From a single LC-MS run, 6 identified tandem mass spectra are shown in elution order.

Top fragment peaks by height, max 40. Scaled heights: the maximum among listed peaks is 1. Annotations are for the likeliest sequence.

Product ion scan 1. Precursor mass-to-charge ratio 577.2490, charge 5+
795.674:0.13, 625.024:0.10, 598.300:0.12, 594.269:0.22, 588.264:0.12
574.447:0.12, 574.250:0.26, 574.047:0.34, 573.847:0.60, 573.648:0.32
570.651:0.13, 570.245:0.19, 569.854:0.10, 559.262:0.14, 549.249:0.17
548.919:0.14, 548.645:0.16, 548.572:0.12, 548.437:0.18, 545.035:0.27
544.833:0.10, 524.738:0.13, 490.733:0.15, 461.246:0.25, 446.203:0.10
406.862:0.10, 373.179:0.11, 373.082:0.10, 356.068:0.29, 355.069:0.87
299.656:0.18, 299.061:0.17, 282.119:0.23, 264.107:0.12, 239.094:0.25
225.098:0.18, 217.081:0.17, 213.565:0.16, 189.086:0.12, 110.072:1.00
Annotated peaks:
imm H: 110.072
int SE-CO: 189.086
int SE: 217.081
int HS: 225.098
b3-H2O: 264.107
b3: 282.119
y5++: 299.656
y10+++: 373.179
y11+++: 406.862
y4: 461.246
y9++: 490.733
y26^5: 548.437
y10++: 559.262
p-H2O^5: 573.648
p-NH3^5: 573.847
p-NH3^5 iso1: 574.047
p-NH3^5 iso2: 574.250
p-NH3^5 iso3: 574.447
y17+++: 594.269
y5: 598.300
y23+++: 795.674
Putative IDs:
#1 SGHSESSDSEVHSGGSHTHSGHTHSQAR | 90%
Modifications: none
Theoretical neutral mass: 2881.2108 Da
From protein: Filaggrin-2 (FLG2, Q5D862)
Organism: Homo sapiens

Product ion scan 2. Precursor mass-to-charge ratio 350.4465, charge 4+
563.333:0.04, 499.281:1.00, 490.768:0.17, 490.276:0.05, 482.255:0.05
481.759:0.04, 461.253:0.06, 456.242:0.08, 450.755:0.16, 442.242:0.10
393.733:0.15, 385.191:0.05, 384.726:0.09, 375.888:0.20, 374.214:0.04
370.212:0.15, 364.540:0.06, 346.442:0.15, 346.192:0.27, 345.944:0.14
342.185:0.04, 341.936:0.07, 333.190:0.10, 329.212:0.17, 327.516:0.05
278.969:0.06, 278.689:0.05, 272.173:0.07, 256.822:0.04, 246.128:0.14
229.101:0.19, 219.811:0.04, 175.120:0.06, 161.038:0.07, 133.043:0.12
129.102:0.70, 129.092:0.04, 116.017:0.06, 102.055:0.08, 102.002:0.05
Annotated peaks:
imm E: 102.055
a1: 133.043
y1: 175.120
y5+++: 219.811
a2: 246.128
y2: 272.173
y4++: 278.689
y5++: 329.212
y8+++: 333.190
p-H2O++++: 345.944
p-NH3++++: 346.192
p-NH3++++ iso1: 346.442
y9+++: 375.888
y6-H2O++: 384.726
b3-NH3: 385.191
y6++: 393.733
y7-NH3++: 442.242
y7++: 450.755
y8-H2O++: 490.276
y8-NH3++: 490.768
y8++: 499.281
y9++: 563.333
Putative IDs:
#1 C(cam)IKPNETKRPR | 99%
Modifications: carbamidomethylation on C1
Theoretical neutral mass: 1397.7562 Da
From protein: Unconventional myosin-If (MYO1F, O00160)
Organism: Homo sapiens

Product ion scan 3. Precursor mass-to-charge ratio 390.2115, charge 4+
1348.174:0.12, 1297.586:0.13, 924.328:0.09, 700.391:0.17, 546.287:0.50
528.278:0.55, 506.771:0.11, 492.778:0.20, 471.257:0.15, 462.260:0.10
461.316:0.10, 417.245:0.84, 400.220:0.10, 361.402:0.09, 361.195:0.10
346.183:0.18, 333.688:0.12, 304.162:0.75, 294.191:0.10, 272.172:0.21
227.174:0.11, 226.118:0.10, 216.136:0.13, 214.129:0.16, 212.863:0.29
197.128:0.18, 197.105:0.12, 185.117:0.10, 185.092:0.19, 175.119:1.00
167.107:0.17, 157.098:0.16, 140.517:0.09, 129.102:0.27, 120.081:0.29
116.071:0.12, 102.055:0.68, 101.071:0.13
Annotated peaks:
imm Q: 101.071
imm E: 102.055
int PS-CO: 157.098
y1: 175.119
int PS: 185.092
int VP: 197.128
b2: 216.136
y2: 304.162
y3-NH3: 400.220
y3: 417.245
b9++: 471.257
b10++: 506.771
y4-H2O: 528.278
y4: 546.287
b6: 700.391
Putative IDs:
#1 SKKEQVPSGAELER | 98%
Modifications: none
Theoretical neutral mass: 1556.8158 Da
From protein: LIM domain only protein 7 (LMO7, Q8WWI1)
Organism: Homo sapiens

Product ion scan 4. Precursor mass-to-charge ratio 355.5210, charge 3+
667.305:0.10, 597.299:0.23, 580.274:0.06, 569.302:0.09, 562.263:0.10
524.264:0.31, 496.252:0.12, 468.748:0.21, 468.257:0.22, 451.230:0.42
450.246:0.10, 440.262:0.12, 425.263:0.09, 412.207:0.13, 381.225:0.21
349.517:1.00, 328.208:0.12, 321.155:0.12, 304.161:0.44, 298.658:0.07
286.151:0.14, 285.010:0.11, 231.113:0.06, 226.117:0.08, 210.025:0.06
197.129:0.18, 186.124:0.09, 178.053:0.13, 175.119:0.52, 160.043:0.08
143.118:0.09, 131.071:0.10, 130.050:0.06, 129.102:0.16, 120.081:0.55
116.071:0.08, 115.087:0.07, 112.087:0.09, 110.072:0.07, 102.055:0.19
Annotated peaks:
imm E: 102.055
imm R-NH3: 112.087
imm F: 120.081
y1: 175.119
y3++: 226.117
y2-H2O: 286.151
b5-H2O++: 298.658
y2: 304.161
p-H2O+++: 349.517
b3-NH3: 381.225
y6++: 412.207
y3: 451.230
b4-NH3: 468.257
y7++: 468.748
y4-H2O: 562.263
y4: 580.274
b5-NH3: 597.299
y5: 667.305
Putative IDs:
#1 QLRSEFER | 99%
Modifications: none
Theoretical neutral mass: 1063.5411 Da
From protein: Plectin (PLEC, Q15149)
Organism: Homo sapiens

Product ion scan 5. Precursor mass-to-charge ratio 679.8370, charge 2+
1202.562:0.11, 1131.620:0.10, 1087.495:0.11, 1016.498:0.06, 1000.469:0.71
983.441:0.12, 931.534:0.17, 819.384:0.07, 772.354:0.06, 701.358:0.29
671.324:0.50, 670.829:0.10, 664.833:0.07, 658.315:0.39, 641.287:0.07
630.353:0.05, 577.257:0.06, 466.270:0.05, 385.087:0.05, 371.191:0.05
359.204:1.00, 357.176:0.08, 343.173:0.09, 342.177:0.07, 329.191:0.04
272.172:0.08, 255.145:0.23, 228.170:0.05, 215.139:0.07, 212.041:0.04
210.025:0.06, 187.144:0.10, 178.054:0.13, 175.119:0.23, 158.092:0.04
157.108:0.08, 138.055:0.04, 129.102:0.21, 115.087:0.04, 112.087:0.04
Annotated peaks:
imm R-NH3: 112.087
y1-H2O: 157.108
y1-NH3: 158.092
y1: 175.119
y2-NH3: 255.145
y2: 272.172
y3-NH3: 342.177
b3: 343.173
y3: 359.204
b6-NH3: 641.287
b6: 658.315
p-H2O++: 670.829
p-NH3++: 671.324
y6: 701.358
b7: 772.354
b9-NH3: 983.441
b9: 1000.469
y9: 1016.498
b10: 1087.495
y11: 1202.562
Putative IDs:
#1 RGESLDNLDSPR | 99%
Modifications: none
Theoretical neutral mass: 1357.6586 Da
From protein: LIM domain only protein 7 (LMO7, Q8WWI1)
Organism: Homo sapiens

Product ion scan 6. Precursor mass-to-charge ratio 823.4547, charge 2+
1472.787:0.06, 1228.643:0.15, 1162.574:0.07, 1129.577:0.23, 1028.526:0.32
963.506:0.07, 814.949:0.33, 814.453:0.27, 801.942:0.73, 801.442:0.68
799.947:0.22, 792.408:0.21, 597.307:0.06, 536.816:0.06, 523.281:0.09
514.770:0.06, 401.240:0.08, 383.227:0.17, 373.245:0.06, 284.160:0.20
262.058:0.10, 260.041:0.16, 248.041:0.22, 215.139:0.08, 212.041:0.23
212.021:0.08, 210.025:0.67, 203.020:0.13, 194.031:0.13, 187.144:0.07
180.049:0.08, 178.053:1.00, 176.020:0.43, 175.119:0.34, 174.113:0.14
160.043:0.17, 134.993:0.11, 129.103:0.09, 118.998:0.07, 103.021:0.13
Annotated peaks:
y1: 175.119
a2: 187.144
b2: 215.139
b3-H2O: 284.160
a4: 373.245
b4-H2O: 383.227
b4: 401.240
y9-NH3++: 514.770
y9++: 523.281
y7: 792.408
p-H2O++: 814.453
p-NH3++: 814.949
y9-NH3: 1028.526
y10-NH3: 1129.577
y11-NH3: 1228.643
Putative IDs:
#1 LTSVVTPRPFGSQTR | 90%
Modifications: none
Theoretical neutral mass: 1644.8948 Da
From protein: LIM domain only protein 7 (LMO7, Q8WWI1)
Organism: Homo sapiens

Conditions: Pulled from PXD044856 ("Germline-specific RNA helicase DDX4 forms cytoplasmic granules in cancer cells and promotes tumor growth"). The origin of the sample is Homo sapiens. The study examines the germline-specific RNA helicase DDX4, which forms cytoplasmic ribonucleoprotein granules in tumors, and identifies its interacting proteins. DDX4 was immunoprecipitated in duplicate and compared with a control IgG immunoprecipitation, followed by LC-MS/MS. Sample details: treatment: control IgG immunoprecipitation; extract: immunoprecipitate. For digestion, trypsin was used. Mass spectrometer LTQ Orbitrap Elite, fragmentation HCD.